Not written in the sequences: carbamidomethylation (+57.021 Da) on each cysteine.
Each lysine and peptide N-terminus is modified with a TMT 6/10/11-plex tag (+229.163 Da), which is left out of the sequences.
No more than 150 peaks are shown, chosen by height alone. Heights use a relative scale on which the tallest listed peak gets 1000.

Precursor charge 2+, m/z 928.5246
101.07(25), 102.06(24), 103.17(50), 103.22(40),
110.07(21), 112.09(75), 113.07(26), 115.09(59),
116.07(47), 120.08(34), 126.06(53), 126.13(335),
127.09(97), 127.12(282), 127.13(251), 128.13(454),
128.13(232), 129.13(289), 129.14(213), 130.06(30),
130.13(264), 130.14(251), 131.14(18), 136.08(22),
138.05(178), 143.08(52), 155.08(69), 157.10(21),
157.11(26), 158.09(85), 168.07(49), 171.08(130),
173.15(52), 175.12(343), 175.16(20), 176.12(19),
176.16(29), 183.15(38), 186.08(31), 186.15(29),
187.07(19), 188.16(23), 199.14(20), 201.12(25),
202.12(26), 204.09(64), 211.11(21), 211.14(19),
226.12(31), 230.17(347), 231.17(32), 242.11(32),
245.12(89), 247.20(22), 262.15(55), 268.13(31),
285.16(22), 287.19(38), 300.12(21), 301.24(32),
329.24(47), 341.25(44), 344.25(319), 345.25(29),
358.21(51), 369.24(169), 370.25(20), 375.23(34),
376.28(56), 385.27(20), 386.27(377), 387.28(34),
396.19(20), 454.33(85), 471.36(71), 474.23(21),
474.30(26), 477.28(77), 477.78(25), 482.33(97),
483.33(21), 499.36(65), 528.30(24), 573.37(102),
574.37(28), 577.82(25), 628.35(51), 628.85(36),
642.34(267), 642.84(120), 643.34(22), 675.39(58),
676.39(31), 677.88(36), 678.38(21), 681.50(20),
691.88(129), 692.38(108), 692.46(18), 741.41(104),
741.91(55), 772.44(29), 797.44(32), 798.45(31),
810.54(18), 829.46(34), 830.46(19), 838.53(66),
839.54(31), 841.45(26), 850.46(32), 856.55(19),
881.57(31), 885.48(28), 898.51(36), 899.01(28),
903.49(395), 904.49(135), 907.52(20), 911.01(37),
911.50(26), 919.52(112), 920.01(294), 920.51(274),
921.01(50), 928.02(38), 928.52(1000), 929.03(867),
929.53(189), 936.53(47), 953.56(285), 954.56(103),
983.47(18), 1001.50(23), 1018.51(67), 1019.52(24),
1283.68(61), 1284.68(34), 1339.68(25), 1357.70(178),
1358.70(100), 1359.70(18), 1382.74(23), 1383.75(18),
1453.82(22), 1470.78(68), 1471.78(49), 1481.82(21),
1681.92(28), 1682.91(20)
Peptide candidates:
- RIPIEDGSGEVVLSR [0.99]
Intensity explained: 76%; Backbone bonds with an ion: 10 of 14; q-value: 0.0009; Protein match: Complement C3 (C3, P01024); Residues: 290-304; Organism: Homo sapiens; Precursor neutral mass: 1855.035 Da
Interpreted peaks:
- 102.06: Imm-E
- 112.09: Imm-R-NH3
- 126.13: reporter
- 127.12: reporter
- 127.13: reporter
- 128.13: reporter
- 128.13: reporter
- 129.13: reporter
- 129.14: reporter
- 130.13: reporter
- 130.14: reporter
- 131.14: reporter
- 157.11: y1-H2O
- 158.09: y1-NH3
- 175.12: y1
- 176.12: y1 iso1
- 183.15: int(IP-CO)
- 187.07: int(GE)
- 199.14: int(VV)
- 201.12: int(LS)
- 211.14: int(IP)
- 230.17: intact tag
- 231.17: intact tag iso1
- 245.12: y2-NH3
- 262.15: y2
- 358.21: y3-NH3
- 375.23: y3
- 386.27: b1
- 387.28: b1 iso1
- 471.36: a2
- 474.30: y4
- 482.33: b2-NH3
- 483.33: b2-NH3 iso1
- 499.36: b2
- 573.37: y5
- 574.37: y5 iso1
- 577.82: b9++
- 642.34: b10++
- 642.84: b10++ iso1
- 643.34: b10++ iso2
- 691.88: b11++
- 692.38: b11++ iso1
- 692.46: b4-NH3
- 741.41: b12++
- 741.91: b12++ iso1
- 810.54: a5
- 838.53: b5
- 839.54: b5 iso1
- 885.48: y9-H2O
- 903.49: y9
- 904.49: y9 iso1
- 919.52: precursor-H2O++
- 920.01: precursor-NH3++
- 920.51: precursor-NH3++ iso1
- 921.01: precursor-NH3++ iso2
- 928.52: precursor++
- 929.03: precursor++ iso1
- 929.53: precursor++ iso2
- 936.53: b6-NH3
- 953.56: b6
- 954.56: b6 iso1
- 1001.50: y10-NH3
- 1018.51: y10
- 1019.52: y10 iso1
- 1283.68: b10
- 1284.68: b10 iso1
- 1339.68: y13-H2O
- 1357.70: y13
- 1358.70: y13 iso1
- 1359.70: y13 iso2
- 1382.74: b11
- 1383.75: b11 iso1
- 1453.82: a12
- 1470.78: y14
- 1471.78: y14 iso1
- 1481.82: b12
- 1681.92: b14
- 1682.91: b14 iso1

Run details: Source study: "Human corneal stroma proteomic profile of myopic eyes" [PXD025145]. The sample under study is from Homo sapiens. Digest: trypsin. Instrument: Q Exactive, HCD.